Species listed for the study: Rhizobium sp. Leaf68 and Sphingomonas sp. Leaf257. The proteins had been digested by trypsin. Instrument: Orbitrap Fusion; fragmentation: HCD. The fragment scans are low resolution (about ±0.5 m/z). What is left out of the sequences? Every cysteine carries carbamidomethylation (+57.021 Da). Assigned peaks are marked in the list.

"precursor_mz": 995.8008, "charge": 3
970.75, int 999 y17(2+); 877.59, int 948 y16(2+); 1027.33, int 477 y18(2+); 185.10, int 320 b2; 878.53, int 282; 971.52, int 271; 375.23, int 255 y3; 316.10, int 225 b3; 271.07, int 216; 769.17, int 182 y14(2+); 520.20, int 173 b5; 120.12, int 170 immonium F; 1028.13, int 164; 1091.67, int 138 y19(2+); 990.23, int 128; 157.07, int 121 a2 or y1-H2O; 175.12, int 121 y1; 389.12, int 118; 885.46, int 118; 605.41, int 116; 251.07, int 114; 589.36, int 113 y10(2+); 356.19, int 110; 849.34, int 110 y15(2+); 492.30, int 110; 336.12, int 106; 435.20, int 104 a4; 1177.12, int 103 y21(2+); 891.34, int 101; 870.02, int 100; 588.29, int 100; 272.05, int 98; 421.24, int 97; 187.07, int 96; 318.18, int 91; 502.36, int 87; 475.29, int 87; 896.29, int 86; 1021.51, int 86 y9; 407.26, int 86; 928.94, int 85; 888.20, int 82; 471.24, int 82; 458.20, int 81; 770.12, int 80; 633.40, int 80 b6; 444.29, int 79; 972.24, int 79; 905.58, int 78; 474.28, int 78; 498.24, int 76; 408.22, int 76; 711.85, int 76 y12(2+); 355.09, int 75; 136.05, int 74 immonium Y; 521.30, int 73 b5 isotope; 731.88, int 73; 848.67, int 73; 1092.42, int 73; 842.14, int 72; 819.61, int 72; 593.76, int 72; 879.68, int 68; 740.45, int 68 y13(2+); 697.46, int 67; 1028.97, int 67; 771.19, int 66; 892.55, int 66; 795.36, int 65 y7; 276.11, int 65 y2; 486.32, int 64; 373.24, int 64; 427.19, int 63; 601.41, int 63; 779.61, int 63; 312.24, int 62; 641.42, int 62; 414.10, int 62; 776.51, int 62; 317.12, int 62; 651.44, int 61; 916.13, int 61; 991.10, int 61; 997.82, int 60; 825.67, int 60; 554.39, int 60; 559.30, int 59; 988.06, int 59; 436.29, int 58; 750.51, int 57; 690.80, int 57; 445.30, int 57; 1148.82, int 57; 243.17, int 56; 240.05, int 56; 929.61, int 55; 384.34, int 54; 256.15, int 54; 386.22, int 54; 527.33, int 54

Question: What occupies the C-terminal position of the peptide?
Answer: R (arginine).

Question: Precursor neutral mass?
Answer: Neutral mass: 2984.381 Da; formula: (m/z − 1.00728) × 3.

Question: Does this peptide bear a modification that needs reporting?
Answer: Negative.

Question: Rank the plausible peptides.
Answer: LAMFGIGNELWGCGGNMRPEYAADVTR, 0.99

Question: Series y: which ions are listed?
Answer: y1, y2, y3, y7, y9, y10, y12, y13, y14, y15, y16, y17, y18, y19 and y21.

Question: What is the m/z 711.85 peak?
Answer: Ion y12(2+) is the peak at m/z 711.85: the last 12 residues (NMRPEYAADVTR), charge 2+.